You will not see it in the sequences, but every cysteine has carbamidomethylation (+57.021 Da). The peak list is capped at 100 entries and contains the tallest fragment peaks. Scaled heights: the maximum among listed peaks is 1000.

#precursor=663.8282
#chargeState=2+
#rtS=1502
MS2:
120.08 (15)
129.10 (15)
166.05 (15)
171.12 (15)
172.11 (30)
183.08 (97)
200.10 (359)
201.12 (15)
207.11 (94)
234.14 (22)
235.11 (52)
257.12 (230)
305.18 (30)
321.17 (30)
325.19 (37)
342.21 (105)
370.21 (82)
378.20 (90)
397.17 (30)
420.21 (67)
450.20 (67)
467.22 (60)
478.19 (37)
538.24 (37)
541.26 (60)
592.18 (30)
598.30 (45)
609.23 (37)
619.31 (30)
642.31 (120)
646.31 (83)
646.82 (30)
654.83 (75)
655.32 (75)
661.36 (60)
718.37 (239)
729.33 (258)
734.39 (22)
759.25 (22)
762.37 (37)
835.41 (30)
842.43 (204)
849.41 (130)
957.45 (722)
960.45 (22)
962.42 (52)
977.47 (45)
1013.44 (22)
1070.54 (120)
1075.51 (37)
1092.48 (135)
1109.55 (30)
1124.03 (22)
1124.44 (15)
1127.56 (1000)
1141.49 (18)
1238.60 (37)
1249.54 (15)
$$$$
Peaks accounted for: 1127.56 = y11, 957.45 = y9, 200.10 = b2, 729.33 = y7, 257.12 = b3, 842.43 = y8, 1070.54 = y10, 642.31 = y6, 342.21 = a4, 183.08 = b2-17, 378.20 = y4, 370.21 = b4, 654.83 = p-18^2, 655.32 = p-17^2, 467.22 = b5-18, 541.26 = y5, 1075.51 = b11-18, 1238.60 = y12-17, 172.11 = a2, 321.17 = y3, 619.31 = y12-18^2, 1109.55 = y11-18, 234.14 = y2, 129.10 = y1-18
Call: AQGIDLSTYGSSK (prob. 0.99)
Molecular formula: C56H91N15O22
Theoretical neutral mass: 1325.6463 Da
Error: -3.4 ppm
Intensity explained: 71%
Backbone bonds with an ion: 10 of 12
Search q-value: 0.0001
Order taken from the database: A1-Q2, S12-K13

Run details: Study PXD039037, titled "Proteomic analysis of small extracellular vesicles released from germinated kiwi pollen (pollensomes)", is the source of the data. Sample from Actinidia chinensis. Conditions of this sample: material: extracellular vesicles from pollen; treatment: germinated pollen; medium: germination medium (10% sucrose, boric acid, calcium nitrate). The protein sample was treated with trypsin for digestion. The instrument was TripleTOF 6600.